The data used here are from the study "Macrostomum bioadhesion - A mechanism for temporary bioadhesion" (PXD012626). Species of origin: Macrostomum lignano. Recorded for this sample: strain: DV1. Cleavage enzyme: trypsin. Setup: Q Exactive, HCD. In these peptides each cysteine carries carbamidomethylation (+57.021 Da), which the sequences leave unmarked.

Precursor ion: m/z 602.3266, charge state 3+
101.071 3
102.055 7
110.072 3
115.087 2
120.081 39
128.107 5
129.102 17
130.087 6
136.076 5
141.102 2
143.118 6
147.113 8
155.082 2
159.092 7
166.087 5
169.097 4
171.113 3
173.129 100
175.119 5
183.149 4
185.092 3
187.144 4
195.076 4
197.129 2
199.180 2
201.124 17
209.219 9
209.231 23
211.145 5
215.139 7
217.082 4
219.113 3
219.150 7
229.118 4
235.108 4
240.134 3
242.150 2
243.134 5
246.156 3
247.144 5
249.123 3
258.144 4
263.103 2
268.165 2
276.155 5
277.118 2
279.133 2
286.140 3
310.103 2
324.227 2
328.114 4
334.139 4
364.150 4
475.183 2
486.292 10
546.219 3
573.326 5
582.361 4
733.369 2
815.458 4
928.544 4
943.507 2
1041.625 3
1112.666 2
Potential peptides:
  SLETDFALINKSPLEK (0.99)
Formula: C81H133N19O27 | Monoisotopic mass: 1803.9618 Da | Cleavages seen: 9 of 15 | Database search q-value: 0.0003 | Protein match: Glycine cleavage system H protein (A0A1I8H0W8) | Protein's organism: Macrostomum lignano | Stretches of unproven order: S1-L2, E3-F6, N10-K11, P13-L14
Peak assignments:
immonium E: 102.055
immonium F: 120.081
y1-H2O: 129.102
y1-NH3: 130.087
y1: 147.113
a2: 173.129
int. PL-CO: 183.149
int. SP: 185.092
b2: 201.124
int. PL: 211.145
int. LE-CO: 215.139
int. TD: 217.082
int. FA: 219.113
int. DF-CO: 235.108
int. LE: 243.134
y2-H2O: 258.144
int. DF: 263.103
y2: 276.155
int. DFA: 334.139
int. TDF: 364.150
y4: 486.292
y5: 573.326
y7: 815.458
y8: 928.544
y9: 1041.625
y10: 1112.666